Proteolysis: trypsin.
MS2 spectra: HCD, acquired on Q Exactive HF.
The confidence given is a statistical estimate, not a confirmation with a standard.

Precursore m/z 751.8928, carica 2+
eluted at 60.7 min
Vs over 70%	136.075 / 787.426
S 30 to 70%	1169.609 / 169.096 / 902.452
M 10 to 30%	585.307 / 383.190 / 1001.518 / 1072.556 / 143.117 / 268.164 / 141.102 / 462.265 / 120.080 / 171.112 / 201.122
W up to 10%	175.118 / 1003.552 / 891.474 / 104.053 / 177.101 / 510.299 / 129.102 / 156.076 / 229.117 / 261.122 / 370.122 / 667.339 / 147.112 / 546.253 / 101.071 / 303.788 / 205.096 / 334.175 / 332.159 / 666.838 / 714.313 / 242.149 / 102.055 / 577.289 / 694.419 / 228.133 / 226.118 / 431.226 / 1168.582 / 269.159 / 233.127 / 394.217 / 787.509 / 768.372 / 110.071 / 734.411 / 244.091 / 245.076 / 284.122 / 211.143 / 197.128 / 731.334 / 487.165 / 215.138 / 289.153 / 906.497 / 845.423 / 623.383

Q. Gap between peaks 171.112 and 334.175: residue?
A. The residue mass of tyrosine (Y) is 163.063, which matches the gap of 163.063.

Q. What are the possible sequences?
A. GIYPAVDPLDSISR
Match confidence: 0.99

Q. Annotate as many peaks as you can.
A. imm. Y (136.075), internal-PA-CO (141.102), a2 (143.117), internal-PA (169.096), b2 (171.112), y1 (175.118), internal-SI (201.122), internal-PL (211.143), internal-LD (229.117), internal-YP-CO (233.127), internal-YP (261.122), internal-PAV (268.164), internal-YPA (332.159), b3 (334.175), internal-PAVD (383.190), y7++ (394.217), b4 (431.226), y4 (462.265), y5 (577.289), y11++ (585.307), y12++ (666.838), y12++ isotope (667.339), y7 (787.426), y8 (902.452), y9 (1001.518), y10 (1072.556), y11 (1169.609)

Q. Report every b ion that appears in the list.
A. b2, b3 and b4.